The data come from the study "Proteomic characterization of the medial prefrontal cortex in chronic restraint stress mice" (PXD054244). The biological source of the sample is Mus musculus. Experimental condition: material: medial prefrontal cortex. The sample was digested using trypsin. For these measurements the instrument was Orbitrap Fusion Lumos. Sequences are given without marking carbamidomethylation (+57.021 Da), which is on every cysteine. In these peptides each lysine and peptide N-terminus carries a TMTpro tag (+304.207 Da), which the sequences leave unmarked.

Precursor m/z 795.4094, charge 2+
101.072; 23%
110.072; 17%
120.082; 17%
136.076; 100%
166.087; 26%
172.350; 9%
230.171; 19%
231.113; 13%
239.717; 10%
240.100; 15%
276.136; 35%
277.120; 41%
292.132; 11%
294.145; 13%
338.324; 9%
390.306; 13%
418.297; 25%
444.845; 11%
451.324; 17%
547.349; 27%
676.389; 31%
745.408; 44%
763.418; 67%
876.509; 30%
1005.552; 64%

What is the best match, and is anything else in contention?
* LEESLDNYFR | 90%

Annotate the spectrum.
120.082	imm F
136.076	imm Y
390.306	a1+
418.297	b1+
547.349	b2+
676.389	b3+
745.408	b4-H2O+
763.418	b4+
876.509	b5+

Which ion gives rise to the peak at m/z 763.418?
The ion at m/z 763.418 is b4+, corresponding to the first 4 residues (LEES), charge 1+.

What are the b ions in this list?
b1, b2, b3, b4 and b5.